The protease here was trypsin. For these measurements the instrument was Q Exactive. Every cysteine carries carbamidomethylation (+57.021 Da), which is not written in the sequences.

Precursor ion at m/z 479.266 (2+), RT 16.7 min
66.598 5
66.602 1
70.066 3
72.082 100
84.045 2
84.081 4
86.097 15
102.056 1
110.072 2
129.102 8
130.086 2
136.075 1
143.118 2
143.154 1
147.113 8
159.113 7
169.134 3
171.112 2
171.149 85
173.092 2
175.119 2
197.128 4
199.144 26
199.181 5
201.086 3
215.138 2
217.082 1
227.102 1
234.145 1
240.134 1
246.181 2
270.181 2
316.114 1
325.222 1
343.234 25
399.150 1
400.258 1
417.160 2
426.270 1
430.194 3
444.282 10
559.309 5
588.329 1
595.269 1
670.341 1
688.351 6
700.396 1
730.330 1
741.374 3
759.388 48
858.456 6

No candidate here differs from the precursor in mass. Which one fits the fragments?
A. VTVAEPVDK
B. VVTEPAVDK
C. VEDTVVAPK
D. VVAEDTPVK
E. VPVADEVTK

D (VVAEDTPVK). b and y ions matched to peaks: 2 for A, 4 for B, 2 for C, 10 for D and 3 for E.

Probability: 0.99
Fragment ions:
147.113 → y1
246.181 → y2
343.234 → y3
444.282 → y4
559.309 → y5
688.351 → y6
759.388 → y7
858.456 → y8
199.144 → b2
270.181 → b3
129.102 → y1-H2O
130.086 → y1-NH3
325.222 → y3-H2O
426.270 → y4-H2O
670.341 → y6-H2O
741.374 → y7-H2O
171.149 → a2
143.118 → internal VA-CO
169.134 → internal PV-CO
171.112 → internal VA
173.092 → internal AE-CO
197.128 → internal PV
201.086 → internal AE
217.082 → internal DT
316.114 → internal AED
417.160 → internal AEDT
70.066 → immonium P
72.082 → immonium V
84.045 → immonium E-H2O
84.081 → immonium K-NH3
102.056 → immonium E